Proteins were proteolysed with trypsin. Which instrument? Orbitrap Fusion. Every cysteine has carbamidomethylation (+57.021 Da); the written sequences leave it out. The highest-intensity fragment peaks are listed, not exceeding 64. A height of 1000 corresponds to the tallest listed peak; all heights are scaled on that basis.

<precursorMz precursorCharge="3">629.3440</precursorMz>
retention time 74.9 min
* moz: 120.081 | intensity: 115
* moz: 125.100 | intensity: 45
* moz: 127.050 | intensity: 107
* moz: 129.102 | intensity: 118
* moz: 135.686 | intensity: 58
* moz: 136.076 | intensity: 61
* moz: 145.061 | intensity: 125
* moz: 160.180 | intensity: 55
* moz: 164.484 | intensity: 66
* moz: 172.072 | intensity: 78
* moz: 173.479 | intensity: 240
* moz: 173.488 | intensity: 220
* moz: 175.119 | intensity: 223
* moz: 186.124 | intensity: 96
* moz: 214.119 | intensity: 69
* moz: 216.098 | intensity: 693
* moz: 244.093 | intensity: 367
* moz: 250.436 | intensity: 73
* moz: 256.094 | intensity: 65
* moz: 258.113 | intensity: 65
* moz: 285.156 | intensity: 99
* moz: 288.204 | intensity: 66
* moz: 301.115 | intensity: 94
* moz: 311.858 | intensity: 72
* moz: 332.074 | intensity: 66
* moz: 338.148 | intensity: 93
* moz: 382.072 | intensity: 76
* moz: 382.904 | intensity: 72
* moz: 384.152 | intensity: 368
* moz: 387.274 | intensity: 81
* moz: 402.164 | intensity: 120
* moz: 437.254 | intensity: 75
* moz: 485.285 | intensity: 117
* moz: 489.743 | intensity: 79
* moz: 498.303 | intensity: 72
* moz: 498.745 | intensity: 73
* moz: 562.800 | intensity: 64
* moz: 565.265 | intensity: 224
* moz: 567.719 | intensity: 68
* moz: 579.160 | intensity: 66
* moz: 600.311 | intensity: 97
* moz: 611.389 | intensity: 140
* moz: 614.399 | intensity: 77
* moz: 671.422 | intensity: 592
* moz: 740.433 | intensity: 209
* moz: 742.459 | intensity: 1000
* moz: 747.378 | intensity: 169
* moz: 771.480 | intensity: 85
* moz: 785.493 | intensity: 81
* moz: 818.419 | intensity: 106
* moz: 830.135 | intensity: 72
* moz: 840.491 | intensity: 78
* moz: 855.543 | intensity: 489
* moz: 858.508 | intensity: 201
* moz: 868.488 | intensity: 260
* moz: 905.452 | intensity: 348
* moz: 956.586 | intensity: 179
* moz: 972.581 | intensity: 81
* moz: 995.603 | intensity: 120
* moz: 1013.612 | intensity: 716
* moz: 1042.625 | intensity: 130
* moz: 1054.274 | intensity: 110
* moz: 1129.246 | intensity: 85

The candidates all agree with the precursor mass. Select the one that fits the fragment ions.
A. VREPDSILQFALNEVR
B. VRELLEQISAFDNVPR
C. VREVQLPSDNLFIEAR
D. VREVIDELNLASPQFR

The answer is B.

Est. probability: 99%
Peak annotations:
120.081	b2-NH3^2
175.119	y1
186.124	y3^2
485.285	y4
498.303	b4
600.311	y5
611.389	b5
740.433	b6
747.378	y6
818.419	y7
840.491	a7
868.488	b7
905.452	y8